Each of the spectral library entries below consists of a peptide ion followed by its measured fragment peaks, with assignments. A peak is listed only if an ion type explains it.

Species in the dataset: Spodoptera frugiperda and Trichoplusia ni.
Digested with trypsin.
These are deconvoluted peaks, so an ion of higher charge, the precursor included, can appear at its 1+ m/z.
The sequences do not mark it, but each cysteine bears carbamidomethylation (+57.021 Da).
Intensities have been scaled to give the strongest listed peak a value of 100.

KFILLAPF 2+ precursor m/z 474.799
#1 120.0811 (18) "immonium F"
#2 141.1020 (5) "internal AP-CO"
#3 166.0863 (3) "y1+"
#4 169.0977 (6) "internal AP"
#5 199.1802 (2) "internal IL-CO"
#6 227.1761 (7) "internal IL"
#7 233.1655 (4) "internal FI-CO"
#8 248.1760 (3) "a2+"
#9 261.1601 (6) "internal FI"
#10 263.1392 (100) "y2+"
#11 298.2131 (1) "internal LLA"
#12 334.1767 (4) "y3+"
#13 340.2592 (4) "internal ILL"
#14 361.2596 (1) "a3+"
#15 371.2462 (5) "b3-H2O+"
#16 374.2452 (6) "internal FIL"
#17 389.2566 (6) "b3+"
#18 411.2976 (1) "internal ILLA"
#19 502.3404 (6) "b4+"
#20 587.4315 (1) "a5+"
#21 615.4252 (7) "b5+"
#22 658.4640 (4) "a6+"
#23 668.4476 (1) "b6-H2O+"
#24 686.4597 (11) "b6+"
Confidence: 98%

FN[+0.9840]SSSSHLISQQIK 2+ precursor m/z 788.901
#1 110.0716 (29) "immonium H"
#2 120.0811 (100) "immonium F"
#3 129.1024 (60) "y1-H2O+"
#4 130.0865 (57) "y1-NH3+"
#5 147.1129 (88) "y1+"
#6 260.1970 (49) "y2+"
#7 263.1029 (23) "b2+"
#8 344.1567 (24) "internal SQQ"
#9 370.2458 (12) "y3-H2O+"
#10 371.2292 (18) "y3-NH3+"
#11 603.3477 (61) "y5+"
#12 657.8542 (26) "y12++"
#13 716.4333 (45) "y6+"
#14 748.2875 (14) "b7+"
#15 829.5140 (37) "y7+"
#16 833.3797 (18) "a8+"
#17 861.3744 (42) "b8+"
#18 966.5740 (38) "y8+"
#19 974.4568 (30) "b9+"
#20 1171.5337 (16) "b11-H2O+"
#21 1189.5486 (15) "b11+"
#22 1227.6799 (21) "y11+"
#23 1317.6101 (18) "b12+"
#24 1576.7906 (46) "prec+"
Confidence: 99%

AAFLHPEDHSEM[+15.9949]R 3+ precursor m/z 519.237
#1 110.0716 (100) "immonium H"
#2 115.0869 (27) "a2+"
#3 120.0810 (73) "immonium F"
#4 143.0816 (11) "b2+"
#5 158.0924 (4) "y1-NH3+"
#6 175.1190 (21) "y1+"
#7 258.1536 (14) "y2-CH4SO+"
#8 290.1497 (12) "b3+"
#9 322.1516 (5) "y2+"
#10 342.1283 (6) "internal PED"
#11 387.1991 (4) "y3-CH4SO+"
#12 398.2192 (13) "internal FLH"
#13 474.2303 (13) "y4-CH4SO+"
#14 538.2278 (5) "y4+"
#15 611.2891 (18) "y5-CH4SO+"
#16 675.2886 (6) "y5+"
#17 790.3094 (6) "y6+"
#18 855.3596 (7) "y7-CH4SO+"
#19 952.4116 (69) "y8-CH4SO+"
#20 1016.4095 (33) "y8+"
#21 1089.4674 (17) "y9-CH4SO+"
#22 1135.4603 (5) "y9-H2O+"
#23 1153.4679 (8) "y9+"
Confidence: 99%